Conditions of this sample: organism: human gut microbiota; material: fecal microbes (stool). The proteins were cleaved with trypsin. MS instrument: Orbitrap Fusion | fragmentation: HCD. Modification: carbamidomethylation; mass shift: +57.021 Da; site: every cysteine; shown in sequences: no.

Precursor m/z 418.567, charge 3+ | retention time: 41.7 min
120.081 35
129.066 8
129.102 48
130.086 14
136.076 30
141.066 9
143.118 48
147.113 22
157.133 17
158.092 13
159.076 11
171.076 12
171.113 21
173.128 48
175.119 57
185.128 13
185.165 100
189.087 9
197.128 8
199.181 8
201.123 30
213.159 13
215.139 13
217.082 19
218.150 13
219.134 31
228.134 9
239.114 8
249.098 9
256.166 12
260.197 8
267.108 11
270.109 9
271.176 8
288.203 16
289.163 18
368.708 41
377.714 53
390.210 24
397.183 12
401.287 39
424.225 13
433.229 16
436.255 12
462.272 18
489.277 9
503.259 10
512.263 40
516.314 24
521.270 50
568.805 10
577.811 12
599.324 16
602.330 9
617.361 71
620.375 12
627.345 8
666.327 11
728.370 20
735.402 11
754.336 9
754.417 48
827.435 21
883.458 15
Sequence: VIGTEHTDIIR
Estimated confidence: near certain
Modified residues: none
Elemental formula: C54H92N16O18
Calculated monoisotopic mass: 1252.6776 Da
Share of listed intensity explained: 56%
Bond coverage: 9 of 10
Labelled peaks: y1 175.119, y2 288.203, y3 401.287, y4 516.314, y5 617.361, y6 754.417, y6^2 377.714, y7 883.458, y9^2 521.270, y10^2 577.811, b2 213.159, y1-NH3 158.092, y2-NH3 271.176, y6-H2O^2 368.708, y7-H2O^2 433.229, y9-H2O^2 512.263, y10-H2O^2 568.805, a2 185.165, precursor^2 627.345, int(GT-H2O) 141.066, int(IG-CO) 143.118, int(GT) 159.076, int(IG) 171.113, int(TD-CO) 189.087, int(TD) 217.082, int(HT) 239.114, int(EH-H2O) 249.098, int(EH) 267.108